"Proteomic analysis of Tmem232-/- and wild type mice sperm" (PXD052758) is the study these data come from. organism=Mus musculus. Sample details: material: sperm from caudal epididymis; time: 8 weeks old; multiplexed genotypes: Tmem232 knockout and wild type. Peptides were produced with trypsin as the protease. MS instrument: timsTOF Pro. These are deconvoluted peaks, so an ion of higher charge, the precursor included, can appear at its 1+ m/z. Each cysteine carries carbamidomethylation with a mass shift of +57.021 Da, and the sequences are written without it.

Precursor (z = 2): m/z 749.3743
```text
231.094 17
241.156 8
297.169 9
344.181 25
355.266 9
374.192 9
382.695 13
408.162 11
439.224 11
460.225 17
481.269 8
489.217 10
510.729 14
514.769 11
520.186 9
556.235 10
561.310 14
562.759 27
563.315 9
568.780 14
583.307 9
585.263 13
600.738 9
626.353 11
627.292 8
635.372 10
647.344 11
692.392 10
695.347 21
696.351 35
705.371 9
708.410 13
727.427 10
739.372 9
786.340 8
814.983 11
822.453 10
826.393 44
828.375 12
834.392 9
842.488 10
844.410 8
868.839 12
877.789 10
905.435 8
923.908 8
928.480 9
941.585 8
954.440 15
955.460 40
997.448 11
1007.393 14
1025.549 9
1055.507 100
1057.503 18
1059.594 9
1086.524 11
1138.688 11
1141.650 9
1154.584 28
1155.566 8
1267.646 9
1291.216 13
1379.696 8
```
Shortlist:
1. TELVTQMMEFIR 0.99
Matched intensity: 32% | Taxon: Mus musculus | Neutral mass: 1496.734 Da
Identified fragments:
```text
231.094 17 b2+
241.156 8 ?
297.169 9 ?
344.181 25 b3+
355.266 9 ?
374.192 9 ?
382.695 13 ?
408.162 11 ?
439.224 11 ?
460.225 17 ?
481.269 8 ?
489.217 10 ?
510.729 14 ?
514.769 11 ?
520.186 9 int QMME
556.235 10 ?
561.310 14 ?
562.759 27 ?
563.315 9 ?
568.780 14 y9-H2O++
583.307 9 ?
585.263 13 ?
600.738 9 ?
626.353 11 ?
627.292 8 ?
635.372 10 ?
647.344 11 ?
692.392 10 ?
695.347 21 y5+
696.351 35 ?
705.371 9 ?
708.410 13 ?
727.427 10 ?
739.372 9 ?
786.340 8 ?
814.983 11 ?
822.453 10 ?
826.393 44 y6+
828.375 12 ?
834.392 9 ?
842.488 10 ?
844.410 8 ?
868.839 12 ?
877.789 10 ?
905.435 8 ?
923.908 8 ?
928.480 9 ?
941.585 8 ?
954.440 15 y7+
955.460 40 ?
997.448 11 ?
1007.393 14 ?
1025.549 9 ?
1055.507 100 y8+
1057.503 18 ?
1059.594 9 ?
1086.524 11 ?
1138.688 11 ?
1141.650 9 ?
1154.584 28 y9+
1155.566 8 ?
1267.646 9 y10+
1291.216 13 ?
1379.696 8 y11-NH3+
```